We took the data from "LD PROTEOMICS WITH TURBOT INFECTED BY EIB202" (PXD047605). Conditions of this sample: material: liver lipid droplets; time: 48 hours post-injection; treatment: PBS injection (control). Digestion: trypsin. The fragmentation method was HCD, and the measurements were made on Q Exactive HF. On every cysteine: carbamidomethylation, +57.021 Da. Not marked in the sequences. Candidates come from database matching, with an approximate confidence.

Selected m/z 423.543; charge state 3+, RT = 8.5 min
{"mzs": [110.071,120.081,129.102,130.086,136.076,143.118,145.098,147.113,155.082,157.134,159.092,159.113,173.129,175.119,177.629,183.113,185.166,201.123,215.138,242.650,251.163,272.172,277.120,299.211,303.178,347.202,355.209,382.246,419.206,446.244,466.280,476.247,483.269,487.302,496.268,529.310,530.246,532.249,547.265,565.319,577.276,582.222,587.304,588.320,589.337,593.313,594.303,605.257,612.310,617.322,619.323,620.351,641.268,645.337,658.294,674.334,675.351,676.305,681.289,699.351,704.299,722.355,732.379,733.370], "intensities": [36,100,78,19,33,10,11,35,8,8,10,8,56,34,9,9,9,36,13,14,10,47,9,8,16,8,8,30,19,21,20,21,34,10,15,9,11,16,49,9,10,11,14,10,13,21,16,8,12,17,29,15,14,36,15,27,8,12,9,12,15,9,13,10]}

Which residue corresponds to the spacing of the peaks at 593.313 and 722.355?
The step is 129.042; glutamate (E) has residue mass 129.043 and matches it.

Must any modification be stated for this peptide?
Yes. Modification entry: oxidation on M4 and oxidation on M8.

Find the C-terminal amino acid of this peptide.
R, arginine.

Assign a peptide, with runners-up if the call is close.
- KLGM(ox)FEQM(ox)PR (0.99)

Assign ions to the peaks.
120.081,F immonium
547.265,y4
272.172,y2
175.119,y1
483.269,y4-CH4SO
382.246,b4-CH4SO
446.244,b4
593.313,b5
419.206,y3
658.294,y5-H2O
676.305,y5
612.310,y5-CH4SO
529.310,b5-CH4SO
722.355,b6
565.319,a5
299.211,b3
355.209,y3-CH4SO

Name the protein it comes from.
Amine oxidase (F2P81_014458, A0A6A4SJ03), residues 1460 to 1469 (not unique: other genes encoding it, 1).

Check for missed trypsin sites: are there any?
No cut occurred after K1, so the count is 1.

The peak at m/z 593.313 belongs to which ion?
The signal at m/z 593.313 corresponds to b5, namely the first 5 residues (KLGMF), charge 1+.

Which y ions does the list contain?
y1, y2, y3, y4 and y5.